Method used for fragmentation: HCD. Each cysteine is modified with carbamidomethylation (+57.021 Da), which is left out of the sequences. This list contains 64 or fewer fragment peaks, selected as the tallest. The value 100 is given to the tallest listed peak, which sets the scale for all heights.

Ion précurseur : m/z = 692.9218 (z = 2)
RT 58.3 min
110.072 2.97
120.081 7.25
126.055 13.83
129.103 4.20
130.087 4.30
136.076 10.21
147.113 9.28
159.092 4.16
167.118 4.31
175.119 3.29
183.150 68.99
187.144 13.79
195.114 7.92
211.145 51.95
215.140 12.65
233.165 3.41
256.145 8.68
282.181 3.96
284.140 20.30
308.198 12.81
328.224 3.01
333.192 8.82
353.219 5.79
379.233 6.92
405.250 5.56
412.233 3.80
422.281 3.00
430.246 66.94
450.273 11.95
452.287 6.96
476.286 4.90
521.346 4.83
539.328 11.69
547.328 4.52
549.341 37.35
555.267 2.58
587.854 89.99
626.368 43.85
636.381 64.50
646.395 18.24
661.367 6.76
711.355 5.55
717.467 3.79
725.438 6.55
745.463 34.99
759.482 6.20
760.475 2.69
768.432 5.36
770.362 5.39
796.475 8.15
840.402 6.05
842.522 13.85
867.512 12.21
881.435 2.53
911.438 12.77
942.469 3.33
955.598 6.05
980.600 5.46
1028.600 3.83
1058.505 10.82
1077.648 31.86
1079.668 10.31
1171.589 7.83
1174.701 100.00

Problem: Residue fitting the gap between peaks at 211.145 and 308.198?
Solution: Subtraction gives 97.053, which matches the residue mass of proline (P) (97.053).

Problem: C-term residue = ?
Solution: K (lysine).

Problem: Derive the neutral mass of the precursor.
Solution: Mass (neutral) 1383.829 Da, computed as (m/z − 1.00728) × 2.

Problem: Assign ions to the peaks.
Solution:
y1: 147.113
y2: 333.192
y3: 430.246
y5: 626.368
y6: 725.438
y7: 796.475
y8: 867.512
y9: 980.600
y10: 1077.648
y10(2+): 539.328
y11: 1174.701
y11(2+): 587.854
y12(2+): 636.381
b2: 211.145
b3: 308.198
b4: 405.250
b8: 759.482
b10: 955.598
y1-H2O: 129.103
y1-NH3: 130.087
y3-H2O: 412.233
a2: 183.150
int. PP-CO: 167.118
int. PP: 195.114
int. PW-CO: 256.145
int. PLA: 282.181
int. PW: 284.140
int. PLAA: 353.219
int. PPLA: 379.233
int. PPLAA: 450.273
int. PLAAV: 452.287
int. PPPLA: 476.286
int. PPPLAA: 547.328
int. PPLAAV: 549.341
immonium W: 159.092

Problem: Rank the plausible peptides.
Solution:
1. LPPPLAAVPVPWK (99%)

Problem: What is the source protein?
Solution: Guanine nucleotide exchange factor for Rab-3A (RAB3IL1, Q8TBN0), residues 12 to 24.

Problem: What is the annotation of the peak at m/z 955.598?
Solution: You are looking at b10 at m/z 955.598, which corresponds to the first 10 residues (LPPPLAAVPV), charge 1+.